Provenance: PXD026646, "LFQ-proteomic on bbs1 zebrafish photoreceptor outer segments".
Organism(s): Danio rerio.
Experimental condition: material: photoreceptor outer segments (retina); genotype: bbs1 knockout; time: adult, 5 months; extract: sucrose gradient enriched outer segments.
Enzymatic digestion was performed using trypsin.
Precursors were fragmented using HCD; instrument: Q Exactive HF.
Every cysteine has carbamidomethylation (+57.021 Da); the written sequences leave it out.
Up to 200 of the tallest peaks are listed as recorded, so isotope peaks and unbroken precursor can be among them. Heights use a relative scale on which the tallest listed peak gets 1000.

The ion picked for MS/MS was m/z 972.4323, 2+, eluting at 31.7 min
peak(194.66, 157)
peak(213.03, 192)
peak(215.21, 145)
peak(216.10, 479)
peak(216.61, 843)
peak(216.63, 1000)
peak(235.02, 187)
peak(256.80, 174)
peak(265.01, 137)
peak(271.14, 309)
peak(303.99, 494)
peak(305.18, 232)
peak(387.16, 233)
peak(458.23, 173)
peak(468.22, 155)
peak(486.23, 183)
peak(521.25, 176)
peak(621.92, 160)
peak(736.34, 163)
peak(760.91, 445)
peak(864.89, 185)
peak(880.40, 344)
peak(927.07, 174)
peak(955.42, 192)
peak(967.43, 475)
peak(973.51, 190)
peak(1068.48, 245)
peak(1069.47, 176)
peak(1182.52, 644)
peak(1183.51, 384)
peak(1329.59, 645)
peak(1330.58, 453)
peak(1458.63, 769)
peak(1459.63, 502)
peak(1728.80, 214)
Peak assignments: y3 +TGK 305.18; y5 +TD 521.25; y7 +TN 736.34; y9 +GS 880.40; y10 +S 967.43; y11 +T 1068.48; y12 +N 1182.52; y13 +F 1329.59; y14 +E 1458.63; y17 +NGV 1728.80; y17^2 864.89; b2 +SQ 216.10; b4 +NG 387.16; b5 +V 486.23; b5-18 468.22; a5 458.23; NGV internal 271.14; y11 13C 1069.47; y12 13C 1183.51; y14 13C 1459.63
Proposed peptide: SQNGVEFNTSGSTNTDTGK - high
Intensity explained: 57% | Protein: Non-selective voltage-gated ion channel VDAC3 (zgc:56235, Q7ZV39) | Residues: 35-53 | Organism: Danio rerio | Measured neutral mass: 1942.850 Da